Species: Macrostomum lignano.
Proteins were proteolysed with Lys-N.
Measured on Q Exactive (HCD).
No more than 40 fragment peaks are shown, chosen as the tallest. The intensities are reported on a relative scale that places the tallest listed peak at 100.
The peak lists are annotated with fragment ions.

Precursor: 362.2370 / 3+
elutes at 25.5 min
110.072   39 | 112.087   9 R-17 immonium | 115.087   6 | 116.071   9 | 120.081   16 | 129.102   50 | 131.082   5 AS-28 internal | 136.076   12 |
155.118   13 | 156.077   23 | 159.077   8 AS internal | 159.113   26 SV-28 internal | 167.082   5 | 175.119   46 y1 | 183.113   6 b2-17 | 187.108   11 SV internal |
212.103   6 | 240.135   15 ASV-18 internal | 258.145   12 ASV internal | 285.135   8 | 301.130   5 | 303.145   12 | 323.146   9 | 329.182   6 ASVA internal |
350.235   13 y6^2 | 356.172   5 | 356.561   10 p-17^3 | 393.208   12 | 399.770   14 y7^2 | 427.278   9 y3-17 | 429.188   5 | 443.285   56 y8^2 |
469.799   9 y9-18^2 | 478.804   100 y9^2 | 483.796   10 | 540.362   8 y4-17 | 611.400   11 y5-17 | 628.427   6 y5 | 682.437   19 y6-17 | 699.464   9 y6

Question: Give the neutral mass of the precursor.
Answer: In daltons, 1083.689, from (m/z − 1.00728) × 3.

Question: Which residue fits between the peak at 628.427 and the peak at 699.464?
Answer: The step is 71.037; alanine (A) has residue mass 71.037 and matches it.

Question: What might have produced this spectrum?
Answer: KASVAALLRR, probability 0.99

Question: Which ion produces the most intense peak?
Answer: The signal at m/z 478.804 corresponds to y9^2, namely the last 9 residues (ASVAALLRR), charge 2+.